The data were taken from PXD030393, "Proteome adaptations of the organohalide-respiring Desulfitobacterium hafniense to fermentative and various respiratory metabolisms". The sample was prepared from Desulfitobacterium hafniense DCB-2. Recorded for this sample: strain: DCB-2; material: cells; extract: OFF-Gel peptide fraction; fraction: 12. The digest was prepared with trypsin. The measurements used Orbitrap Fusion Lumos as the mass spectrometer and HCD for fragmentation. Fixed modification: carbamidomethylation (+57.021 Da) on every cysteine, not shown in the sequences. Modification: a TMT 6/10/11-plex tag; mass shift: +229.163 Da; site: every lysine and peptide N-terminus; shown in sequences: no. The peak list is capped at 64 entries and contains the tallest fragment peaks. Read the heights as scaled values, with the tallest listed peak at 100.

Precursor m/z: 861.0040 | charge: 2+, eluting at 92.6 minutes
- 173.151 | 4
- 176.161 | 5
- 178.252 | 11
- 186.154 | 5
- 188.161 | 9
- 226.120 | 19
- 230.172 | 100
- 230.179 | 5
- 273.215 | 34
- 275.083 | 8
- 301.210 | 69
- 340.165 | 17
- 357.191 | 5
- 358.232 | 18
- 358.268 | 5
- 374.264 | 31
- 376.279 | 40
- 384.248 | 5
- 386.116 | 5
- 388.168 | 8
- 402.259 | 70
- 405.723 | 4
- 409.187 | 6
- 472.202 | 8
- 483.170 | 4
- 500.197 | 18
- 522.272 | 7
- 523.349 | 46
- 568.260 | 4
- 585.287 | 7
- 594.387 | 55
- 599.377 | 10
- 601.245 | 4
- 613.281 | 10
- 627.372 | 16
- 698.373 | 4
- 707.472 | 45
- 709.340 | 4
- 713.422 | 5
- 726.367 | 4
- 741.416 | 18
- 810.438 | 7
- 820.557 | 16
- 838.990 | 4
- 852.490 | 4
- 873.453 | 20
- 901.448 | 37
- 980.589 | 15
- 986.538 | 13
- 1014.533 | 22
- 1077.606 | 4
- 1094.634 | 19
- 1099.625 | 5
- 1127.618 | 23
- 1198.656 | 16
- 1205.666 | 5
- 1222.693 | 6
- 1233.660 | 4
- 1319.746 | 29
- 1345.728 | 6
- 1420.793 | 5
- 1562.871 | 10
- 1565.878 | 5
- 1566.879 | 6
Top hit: ATPQNCILAFK
Probability correct: 99%
Mods: only the fixed ones | Calculated mass: 1719.9748 Da | Error: +10.9 ppm | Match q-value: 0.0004 | From protein: SHOCT domain-containing protein (Dhaf_2151, B8FS47) | Taxon: Desulfitobacterium hafniense | Observed mass: 1719.993 Da | Order taken from the database: none
Fragment annotation: {"226.120": "internal-PQ", "230.172": "whole tag", "273.215": "a1", "275.083": "internal-NC", "301.210": "b1", "340.165": "internal-PQN", "358.268": "y1-H2O", "374.264": "a2", "376.279": "y1", "384.248": "b2-H2O", "388.168": "internal-NCI", "402.259": "b2", "500.197": "internal-PQNC", "523.349": "y2", "594.387": "y3", "599.377": "a4", "613.281": "internal-PQNCI", "627.372": "b4", "707.472": "y4", "713.422": "a5", "726.367": "internal-PQNCIL", "741.416": "b5", "820.557": "y5", "852.490": "prec-NH3(2+)", "873.453": "a6", "901.448": "b6", "980.589": "y6", "986.538": "a7", "1014.533": "b7", "1077.606": "y7-NH3", "1094.634": "y7", "1099.625": "a8", "1127.618": "b8", "1198.656": "b9", "1205.666": "y8-NH3", "1222.693": "y8", "1319.746": "y9", "1345.728": "b10", "1420.793": "y10"}